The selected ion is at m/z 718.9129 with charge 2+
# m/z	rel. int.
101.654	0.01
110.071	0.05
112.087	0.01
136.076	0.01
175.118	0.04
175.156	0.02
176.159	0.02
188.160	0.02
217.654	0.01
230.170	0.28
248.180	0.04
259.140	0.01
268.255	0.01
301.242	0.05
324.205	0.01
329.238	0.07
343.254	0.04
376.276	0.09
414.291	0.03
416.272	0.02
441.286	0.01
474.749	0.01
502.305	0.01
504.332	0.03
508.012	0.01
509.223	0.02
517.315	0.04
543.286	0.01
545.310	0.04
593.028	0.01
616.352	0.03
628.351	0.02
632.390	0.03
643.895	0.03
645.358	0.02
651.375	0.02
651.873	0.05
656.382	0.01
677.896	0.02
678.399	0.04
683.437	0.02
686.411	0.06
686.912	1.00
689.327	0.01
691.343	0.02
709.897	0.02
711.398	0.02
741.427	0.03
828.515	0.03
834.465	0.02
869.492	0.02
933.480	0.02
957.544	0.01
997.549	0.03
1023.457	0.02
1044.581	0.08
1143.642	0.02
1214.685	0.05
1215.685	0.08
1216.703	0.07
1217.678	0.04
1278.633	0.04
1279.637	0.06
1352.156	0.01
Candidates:
1) [TMT6plex]-VSEM[Oxidation]LQQK[TMT6plex]	fairly confident
Theoretical neutral mass: 1435.8110 Da; Explained intensity: 61%; Cleavages seen: 6 of 7; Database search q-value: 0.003; Neutral mass: 1435.811 Da; Residues the ladder does not order: M4-L5
Annotated peaks: {"376.276": "y1", "504.332": "y2", "632.390": "y3", "329.238": "b1", "416.272": "b2", "545.310": "b3", "933.480": "b6", "828.515": "y5-CH4SO", "1044.581": "y7-CH4SO", "628.351": "b4-CH4SO", "741.427": "b5-CH4SO", "869.492": "b6-CH4SO", "997.549": "b7-CH4SO", "301.242": "a1", "517.315": "a3", "686.912": "prec-CH4SO++", "709.897": "prec-H2O++", "230.170": "whole tag"}

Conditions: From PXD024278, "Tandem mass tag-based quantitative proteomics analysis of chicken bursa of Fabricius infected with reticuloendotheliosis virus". Species of origin: Gallus gallus. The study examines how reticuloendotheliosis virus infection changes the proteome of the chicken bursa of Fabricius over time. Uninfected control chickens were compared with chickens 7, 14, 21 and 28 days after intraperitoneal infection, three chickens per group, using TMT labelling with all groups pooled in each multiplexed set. Experimental condition: strain: specific-pathogen-free chicken; material: bursa of Fabricius; fraction: 5. Enzymatic digestion was performed using trypsin. The spectra come from Q Exactive Plus, and fragmentation was by HCD.